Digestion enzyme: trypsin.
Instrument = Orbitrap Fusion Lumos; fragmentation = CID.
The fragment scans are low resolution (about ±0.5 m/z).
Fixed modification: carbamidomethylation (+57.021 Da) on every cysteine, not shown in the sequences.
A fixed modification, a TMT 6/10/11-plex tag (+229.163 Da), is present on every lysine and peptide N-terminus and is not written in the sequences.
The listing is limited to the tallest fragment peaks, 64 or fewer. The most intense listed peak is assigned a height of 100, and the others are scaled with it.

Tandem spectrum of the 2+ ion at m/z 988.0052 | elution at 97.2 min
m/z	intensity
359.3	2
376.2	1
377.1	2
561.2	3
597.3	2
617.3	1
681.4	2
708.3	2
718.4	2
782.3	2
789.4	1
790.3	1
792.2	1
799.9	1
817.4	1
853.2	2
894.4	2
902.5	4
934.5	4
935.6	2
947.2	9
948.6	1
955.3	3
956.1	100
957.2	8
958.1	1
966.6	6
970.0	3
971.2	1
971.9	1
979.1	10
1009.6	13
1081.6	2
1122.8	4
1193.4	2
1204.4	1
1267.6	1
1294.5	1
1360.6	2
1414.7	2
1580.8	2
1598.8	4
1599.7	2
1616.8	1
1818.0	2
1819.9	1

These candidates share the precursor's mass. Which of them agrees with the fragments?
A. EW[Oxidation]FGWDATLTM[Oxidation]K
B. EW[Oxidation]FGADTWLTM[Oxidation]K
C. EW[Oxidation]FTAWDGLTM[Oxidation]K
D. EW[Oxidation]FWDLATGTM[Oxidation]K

Select D (EW[Oxidation]FWDLATGTM[Oxidation]K).

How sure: 90%
What each peak is: 561.2 [b2], 681.4 [y4], 894.4 [b4], 966.6 [y7], 979.1 [precursor-H2O++], 1009.6 [b5], 1122.8 [b6], 1193.4 [b7], 1598.8 [y11-H2O]